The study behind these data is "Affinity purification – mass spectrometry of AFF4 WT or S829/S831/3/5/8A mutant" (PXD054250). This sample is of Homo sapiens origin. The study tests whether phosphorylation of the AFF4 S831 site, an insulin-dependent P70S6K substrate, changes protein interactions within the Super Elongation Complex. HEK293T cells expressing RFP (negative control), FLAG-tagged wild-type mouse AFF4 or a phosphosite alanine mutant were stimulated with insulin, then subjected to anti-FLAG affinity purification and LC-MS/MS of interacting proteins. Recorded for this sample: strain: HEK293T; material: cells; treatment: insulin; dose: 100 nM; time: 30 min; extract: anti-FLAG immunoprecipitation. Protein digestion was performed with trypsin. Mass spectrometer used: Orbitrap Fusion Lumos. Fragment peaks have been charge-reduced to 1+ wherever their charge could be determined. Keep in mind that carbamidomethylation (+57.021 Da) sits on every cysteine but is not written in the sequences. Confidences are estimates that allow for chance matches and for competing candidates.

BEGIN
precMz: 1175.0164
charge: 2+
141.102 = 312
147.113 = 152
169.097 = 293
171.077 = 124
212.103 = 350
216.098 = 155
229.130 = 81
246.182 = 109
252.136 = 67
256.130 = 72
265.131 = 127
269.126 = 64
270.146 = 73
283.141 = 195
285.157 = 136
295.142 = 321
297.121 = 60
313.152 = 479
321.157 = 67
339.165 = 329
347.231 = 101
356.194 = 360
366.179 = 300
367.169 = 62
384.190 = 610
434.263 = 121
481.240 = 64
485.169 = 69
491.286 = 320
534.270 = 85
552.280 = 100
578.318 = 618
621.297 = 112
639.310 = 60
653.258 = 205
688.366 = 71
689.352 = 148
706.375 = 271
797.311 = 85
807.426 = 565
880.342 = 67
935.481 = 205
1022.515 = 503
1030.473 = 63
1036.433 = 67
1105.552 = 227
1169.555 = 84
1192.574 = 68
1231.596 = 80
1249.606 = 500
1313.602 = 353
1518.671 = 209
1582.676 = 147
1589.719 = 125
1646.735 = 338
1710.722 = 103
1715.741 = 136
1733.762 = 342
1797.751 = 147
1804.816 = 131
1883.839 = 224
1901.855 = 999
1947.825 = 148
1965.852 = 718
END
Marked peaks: 141.10 [a2]; 147.11 [y1]; 169.10 [b2]; 212.10 [internal PN]; 216.10 [internal NT]; 246.18 [y2]; 252.14 [internal TPA-H2O]; 256.13 [internal PAS]; 265.13 [b3-H2O]; 270.15 [internal TPA]; 283.14 [b3]; 295.14 [internal PNT-H2O]; 313.15 [internal PNT]; 347.23 [y3]; 356.19 [a4]; 366.18 [b4-H2O]; 384.19 [b4]; 434.26 [y4]; 481.24 [b5]; 491.29 [y5]; 534.27 [b6-H2O]; 552.28 [b6]; 578.32 [y6]; 621.30 [b7-H2O]; 639.31 [b7]; 688.37 [y7-H2O]; 689.35 [y7-NH3]; 706.38 [y7]; 807.43 [y8]; 935.48 [y9]; 1022.52 [y10]; 1036.43 [b12]; 1105.55 [y11-CH4SO]; 1169.56 [y11]; 1249.61 [y13-CH4SO]; 1313.60 [y13]; 1518.67 [y16-CH4SO]; 1582.68 [y16]; 1589.72 [y17-CH4SO]; 1646.74 [y18-CH4SO]; 1710.72 [y18]; 1733.76 [y19-CH4SO]; 1797.75 [y19]; 1901.86 [y21-CH4SO]; 1947.83 [y21-H2O]; 1965.85 [y21]
Possible peptides:
1. APNTPASGAN(-17.03)GDGSM(+15.99)SQTQSGSTVK - 70%